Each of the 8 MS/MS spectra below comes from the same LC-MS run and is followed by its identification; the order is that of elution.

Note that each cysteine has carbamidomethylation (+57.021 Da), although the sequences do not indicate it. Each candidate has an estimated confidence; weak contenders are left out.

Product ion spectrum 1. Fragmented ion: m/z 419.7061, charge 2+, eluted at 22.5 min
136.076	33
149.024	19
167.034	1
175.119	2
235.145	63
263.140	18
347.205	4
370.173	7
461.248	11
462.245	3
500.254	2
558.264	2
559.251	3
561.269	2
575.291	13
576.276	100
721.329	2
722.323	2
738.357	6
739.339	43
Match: VYN[Deamidated]NTAR - high
Identified fragments: 576.276 is y5+, 235.145 is a2+, 739.339 is y6+, 136.076 is imm Y, 263.140 is b2+, 461.248 is y4+, 370.173 is y6++, 347.205 is y3+, 559.251 is y5-NH3+, 175.119 is y1+, 558.264 is y5-H2O+, 721.329 is y6-H2O+

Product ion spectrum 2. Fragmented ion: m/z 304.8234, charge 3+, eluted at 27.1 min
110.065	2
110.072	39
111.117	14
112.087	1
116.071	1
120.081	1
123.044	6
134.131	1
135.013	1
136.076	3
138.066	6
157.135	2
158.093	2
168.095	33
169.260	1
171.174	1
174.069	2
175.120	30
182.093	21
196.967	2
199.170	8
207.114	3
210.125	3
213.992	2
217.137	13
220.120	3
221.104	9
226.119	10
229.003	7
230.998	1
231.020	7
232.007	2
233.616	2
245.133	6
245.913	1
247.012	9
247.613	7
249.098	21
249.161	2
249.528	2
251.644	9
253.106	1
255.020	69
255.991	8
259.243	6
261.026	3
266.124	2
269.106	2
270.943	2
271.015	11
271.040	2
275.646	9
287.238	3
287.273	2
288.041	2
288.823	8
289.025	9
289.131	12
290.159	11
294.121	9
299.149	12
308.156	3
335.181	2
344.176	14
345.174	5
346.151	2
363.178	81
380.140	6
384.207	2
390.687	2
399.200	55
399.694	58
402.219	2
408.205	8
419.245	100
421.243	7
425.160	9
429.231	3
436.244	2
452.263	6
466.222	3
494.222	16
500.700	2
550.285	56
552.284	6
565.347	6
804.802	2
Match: PQHMLMR - fairly high
Identified fragments: 419.245 is y3+, 363.178 is b3+, 399.694 is y6-NH3++, 550.285 is y4+, 110.072 is imm H, 175.120 is y1+, 182.093 is b3++, 494.222 is b4+, 344.176 is y5++, 217.137 is int. ML-CO, 299.149 is parent-NH3+++, 289.131 is y2-NH3+, 226.119 is b2+, 275.646 is y4++, 408.205 is y6++, 247.613 is b4++, 245.133 is int. ML, 466.222 is a4+, 210.125 is y3++, 346.151 is b3-NH3+, 158.093 is y1-NH3+, 266.124 is int. QH, 402.219 is y3-NH3+, 335.181 is a3+, 269.106 is int. HM, 112.087 is imm R-NH3

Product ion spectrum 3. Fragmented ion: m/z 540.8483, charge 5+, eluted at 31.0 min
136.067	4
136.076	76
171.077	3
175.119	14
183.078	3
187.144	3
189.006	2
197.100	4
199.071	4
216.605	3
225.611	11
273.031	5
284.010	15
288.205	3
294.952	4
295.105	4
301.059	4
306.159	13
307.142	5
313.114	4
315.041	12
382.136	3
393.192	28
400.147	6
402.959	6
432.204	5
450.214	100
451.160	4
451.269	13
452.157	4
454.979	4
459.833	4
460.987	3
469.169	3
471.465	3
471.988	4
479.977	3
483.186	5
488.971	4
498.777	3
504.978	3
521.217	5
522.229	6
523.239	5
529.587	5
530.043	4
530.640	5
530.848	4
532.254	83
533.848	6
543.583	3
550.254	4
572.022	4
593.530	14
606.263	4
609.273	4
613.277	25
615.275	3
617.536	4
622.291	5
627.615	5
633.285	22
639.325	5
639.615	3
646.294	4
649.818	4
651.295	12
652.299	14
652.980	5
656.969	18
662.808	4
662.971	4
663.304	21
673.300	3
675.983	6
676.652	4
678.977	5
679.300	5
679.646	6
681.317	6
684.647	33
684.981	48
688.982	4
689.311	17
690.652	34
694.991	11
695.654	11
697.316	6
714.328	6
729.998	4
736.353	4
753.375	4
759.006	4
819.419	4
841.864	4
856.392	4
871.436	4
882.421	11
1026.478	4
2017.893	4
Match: ESNSSLQLQHHDTTHEAATYGSMR - fairly high
Identified fragments: 450.214 is y4+, 136.076 is imm Y, 393.192 is y3+, 613.277 is y5+, 175.119 is y1+, 652.299 is y17+++, 306.159 is y2+, 694.991 is y18+++, 225.611 is y4++, 400.147 is b4-H2O+, 714.328 is y6+, 432.204 is y4-H2O+, 307.142 is y5++, 622.291 is b11-H2O++, 856.392 is y8+, 199.071 is b2-H2O+, 313.114 is b3-H2O+, 662.971 is b18+++, 197.100 is y3++, 662.808 is y12++, 216.605 is y4-H2O++

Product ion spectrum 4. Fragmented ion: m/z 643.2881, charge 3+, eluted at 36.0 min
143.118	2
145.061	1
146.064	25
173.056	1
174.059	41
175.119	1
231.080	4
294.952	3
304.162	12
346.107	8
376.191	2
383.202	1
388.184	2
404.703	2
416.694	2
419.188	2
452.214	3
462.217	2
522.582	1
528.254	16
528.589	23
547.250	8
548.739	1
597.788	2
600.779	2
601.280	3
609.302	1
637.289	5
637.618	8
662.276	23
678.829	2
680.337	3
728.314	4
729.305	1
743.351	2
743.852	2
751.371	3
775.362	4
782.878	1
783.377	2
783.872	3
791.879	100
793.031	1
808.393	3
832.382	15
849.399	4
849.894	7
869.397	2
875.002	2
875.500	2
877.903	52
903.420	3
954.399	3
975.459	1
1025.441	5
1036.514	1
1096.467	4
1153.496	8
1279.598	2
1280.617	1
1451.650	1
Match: [Acetyl]-MGDPERPEAAGLDQDER - high
Identified fragments: 791.879 is y14++, 877.903 is y16++, 174.059 is b1+, 146.064 is a1+, 662.276 is y5+, 528.589 is y14+++ iso1, 528.254 is y14+++, 832.382 is y7+, 304.162 is y2+, 637.618 is parent-NH3+++, 346.107 is b3+, 547.250 is y4+, 1153.496 is b11+, 849.894 is y15++ iso1, 1025.441 is b9+, 637.289 is parent-H2O+++, 849.399 is y15++, 1096.467 is b10+, 231.080 is b2+, 775.362 is y6+, 954.399 is b8+, 452.214 is y8++, 601.280 is y11++ iso1, 680.337 is int. PERPEA, 903.420 is y8+, 416.694 is y7++, 600.779 is y11++, 388.184 is y6++, 743.852 is y13++ iso1, 743.351 is y13++, 419.188 is y3+, 678.829 is y12++, 869.397 is y16-NH3++, 175.119 is y1+, 173.056 is int. GD, 548.739 is b10++, 782.878 is y14-H2O++, 145.061 is int. GD-CO, 383.202 is int. PER, 609.302 is int. PERPE

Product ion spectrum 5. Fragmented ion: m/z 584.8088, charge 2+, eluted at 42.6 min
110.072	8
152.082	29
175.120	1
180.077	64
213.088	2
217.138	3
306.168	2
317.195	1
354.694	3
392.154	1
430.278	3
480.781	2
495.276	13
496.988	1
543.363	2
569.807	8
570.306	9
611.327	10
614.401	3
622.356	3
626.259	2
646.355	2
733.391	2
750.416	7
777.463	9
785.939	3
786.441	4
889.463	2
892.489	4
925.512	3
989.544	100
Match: [Acetyl]-HPDYAILAAR - high
Identified fragments: 989.544 is y9+, 180.077 is b1+, 152.082 is a1+, 495.276 is y9++, 777.463 is y7+, 110.072 is imm H, 892.489 is y8+, 430.278 is y4+, 614.401 is y6+, 543.363 is y5+, 213.088 is int. PD, 626.259 is b5+, 175.120 is y1+, 392.154 is b3+, 317.195 is y3+

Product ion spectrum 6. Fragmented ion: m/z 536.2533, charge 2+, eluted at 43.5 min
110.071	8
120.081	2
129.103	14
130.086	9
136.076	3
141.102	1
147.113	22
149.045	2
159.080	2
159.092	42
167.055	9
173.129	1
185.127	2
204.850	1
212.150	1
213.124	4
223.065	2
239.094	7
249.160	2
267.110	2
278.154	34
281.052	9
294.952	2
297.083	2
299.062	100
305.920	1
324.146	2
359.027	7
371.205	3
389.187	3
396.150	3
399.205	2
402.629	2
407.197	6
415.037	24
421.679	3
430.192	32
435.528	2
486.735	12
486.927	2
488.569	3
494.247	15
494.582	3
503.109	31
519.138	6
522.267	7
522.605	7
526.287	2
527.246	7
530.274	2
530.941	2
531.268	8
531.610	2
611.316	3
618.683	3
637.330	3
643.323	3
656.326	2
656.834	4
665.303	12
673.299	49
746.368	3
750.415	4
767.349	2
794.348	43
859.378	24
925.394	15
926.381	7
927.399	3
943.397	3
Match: [Acetyl]-GLWHEEMK - high
Identified fragments: 673.299 is y5+, 794.348 is b6+, 159.092 is imm W, 278.154 is y2+, 430.192 is y6++, 859.378 is y6+, 147.113 is y1+, 925.394 is b7+, 129.103 is y1-H2O+, 665.303 is b5+, 486.735 is y7++, 130.086 is y1-NH3+, 110.071 is imm H, 527.246 is parent-H2O++, 407.197 is y3+, 213.124 is b2+, 389.187 is y3-H2O+, 421.679 is y6-NH3++, 396.150 is int. HEE, 371.205 is a3+, 399.205 is b3+, 267.110 is int. HE, 324.146 is int. WH, 185.127 is a2+

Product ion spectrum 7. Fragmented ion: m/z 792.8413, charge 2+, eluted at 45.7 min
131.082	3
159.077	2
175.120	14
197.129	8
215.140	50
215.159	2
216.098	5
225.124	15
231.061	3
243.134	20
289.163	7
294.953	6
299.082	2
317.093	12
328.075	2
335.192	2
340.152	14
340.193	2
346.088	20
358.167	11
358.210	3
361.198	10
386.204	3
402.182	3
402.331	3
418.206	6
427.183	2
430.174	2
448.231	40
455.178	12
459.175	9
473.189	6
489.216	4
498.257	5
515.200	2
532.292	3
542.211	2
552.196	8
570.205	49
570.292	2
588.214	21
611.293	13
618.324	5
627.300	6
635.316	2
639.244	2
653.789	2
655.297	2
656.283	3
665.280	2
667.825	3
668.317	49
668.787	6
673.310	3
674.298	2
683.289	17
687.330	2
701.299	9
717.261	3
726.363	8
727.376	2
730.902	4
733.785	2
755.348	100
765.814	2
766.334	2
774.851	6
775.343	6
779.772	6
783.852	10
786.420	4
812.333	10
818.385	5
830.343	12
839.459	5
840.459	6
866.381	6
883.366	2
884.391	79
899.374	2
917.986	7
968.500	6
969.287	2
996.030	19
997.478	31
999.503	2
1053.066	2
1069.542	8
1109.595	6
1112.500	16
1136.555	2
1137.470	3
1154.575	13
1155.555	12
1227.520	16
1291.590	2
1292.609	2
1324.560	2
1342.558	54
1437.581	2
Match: EIDDDLESGYSWR - fairly high
Identified fragments: 755.348 is y6+, 884.391 is y7+, 1342.558 is y11+, 215.140 is a2+, 570.205 is b5-H2O+, 668.317 is y5+, 448.231 is y3+, 997.478 is y8+, 588.214 is b5+, 346.088 is int. DDD, 243.134 is b2+, 683.289 is b6-H2O+, 1112.500 is y9+, 1227.520 is y10+, 225.124 is b2-H2O+, 340.152 is b3-H2O+, 175.120 is y1+, 611.293 is y4+, 455.178 is b4-H2O+, 830.343 is b7+, 812.333 is b7-H2O+, 361.198 is y2+, 701.299 is b6+, 459.175 is int. IDDD, 866.381 is y7-H2O+, 473.189 is b4+, 231.061 is int. DD, 673.310 is a6+, 1137.470 is b10+, 1324.560 is y11-H2O+, 899.374 is b8-H2O+

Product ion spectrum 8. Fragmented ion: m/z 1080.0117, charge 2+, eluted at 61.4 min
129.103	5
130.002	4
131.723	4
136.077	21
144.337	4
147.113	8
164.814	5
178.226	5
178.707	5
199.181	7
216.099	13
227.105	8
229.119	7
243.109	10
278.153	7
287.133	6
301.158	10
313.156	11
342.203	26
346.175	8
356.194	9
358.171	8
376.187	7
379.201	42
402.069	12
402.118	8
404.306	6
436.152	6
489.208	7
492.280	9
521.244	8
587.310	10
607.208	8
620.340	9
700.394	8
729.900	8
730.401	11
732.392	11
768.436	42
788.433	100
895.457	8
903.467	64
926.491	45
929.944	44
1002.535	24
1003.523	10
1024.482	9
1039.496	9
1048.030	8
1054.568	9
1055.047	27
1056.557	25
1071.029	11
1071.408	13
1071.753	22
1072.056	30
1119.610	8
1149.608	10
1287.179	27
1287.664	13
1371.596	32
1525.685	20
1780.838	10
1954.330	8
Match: [Carbamyl]-LCYGLNMDFVDPAQITMK - fairly high
Identified fragments: 788.433 is y7+, 903.467 is y8+, 379.201 is y3+, 1371.596 is b11+, 1002.535 is y9+, 136.077 is imm Y, 1149.608 is y10+, 1780.838 is b15+, 620.340 is y5+, 492.280 is y4+, 147.113 is y1+, 278.153 is y2+, 129.103 is a1+

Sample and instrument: Source organism: Homo sapiens. The sample was digested using trypsin. Fragmentation method: HCD.